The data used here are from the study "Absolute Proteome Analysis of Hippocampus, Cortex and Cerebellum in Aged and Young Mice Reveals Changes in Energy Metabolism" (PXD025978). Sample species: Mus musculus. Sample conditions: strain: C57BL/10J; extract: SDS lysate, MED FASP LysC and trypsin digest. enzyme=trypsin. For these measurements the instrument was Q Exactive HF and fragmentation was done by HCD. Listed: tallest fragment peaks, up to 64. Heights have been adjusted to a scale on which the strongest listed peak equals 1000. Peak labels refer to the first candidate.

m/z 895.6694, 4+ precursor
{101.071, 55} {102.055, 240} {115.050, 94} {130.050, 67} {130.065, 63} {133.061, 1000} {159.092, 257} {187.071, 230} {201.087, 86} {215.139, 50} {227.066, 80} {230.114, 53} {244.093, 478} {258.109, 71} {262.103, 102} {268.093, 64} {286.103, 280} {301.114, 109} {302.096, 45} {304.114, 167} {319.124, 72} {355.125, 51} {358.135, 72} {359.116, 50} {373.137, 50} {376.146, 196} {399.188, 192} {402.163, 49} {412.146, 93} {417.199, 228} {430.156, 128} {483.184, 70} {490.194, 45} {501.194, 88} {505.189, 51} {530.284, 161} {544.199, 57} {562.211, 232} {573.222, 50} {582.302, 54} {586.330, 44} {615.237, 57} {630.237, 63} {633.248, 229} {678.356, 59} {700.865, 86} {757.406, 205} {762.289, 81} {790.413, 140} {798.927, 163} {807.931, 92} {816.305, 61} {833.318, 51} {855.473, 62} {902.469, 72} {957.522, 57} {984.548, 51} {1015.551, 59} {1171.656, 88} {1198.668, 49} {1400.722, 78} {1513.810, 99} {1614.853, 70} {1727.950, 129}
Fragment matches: 133.061: y1 +N | 262.103: y2 +E | 319.124: y3 +G | 376.146: y4 +G | 505.189: y5 +E | 562.211: y6 +G | 633.248: y7 +A | 762.289: y8 +E | 304.114: b3 +DST | 417.199: b4 +L | 530.284: b5 +I | 902.469: b8 +MQL | 1015.551: b9 +L | 1171.656: b10 +R | 586.330: b10++ | 1400.722: b12 +DN | 700.865: b12++ | 1513.810: b13 +L | 757.406: b13++ | 1614.853: b14 +T | 807.931: b14++ | 1727.950: b15 +L | 115.050: y1-H2O | 244.093: y2-H2O | 301.114: y3-H2O | 302.096: y3-NH3 | 358.135: y4-H2O | 359.116: y4-NH3 | 544.199: y6-H2O | 615.237: y7-H2O | 816.305: y9-NH3 | 286.103: b3-H2O | 399.188: b4-H2O | 798.927: b14-H2O++ | 855.473: b15-H2O++ | 187.071: int GE | 201.087: int EA | 215.139: int TL | 230.114: int TQ | 258.109: int EAG | 373.137: int GDEA | 402.163: int DTQG | 430.156: int QGDE | 490.194: int WTSD | 101.071: Q immonium | 102.055: E immonium | 159.092: W immonium
ID: DSTLIMQLLRDNLTLWTSDTQGDEAEAGEGGEN
Confidence: confident, 99%
Mods: none; Calculated monoisotopic mass: 3578.6319 Da; Bonds covered: 18 of 32; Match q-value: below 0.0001; Taxon: Mus musculus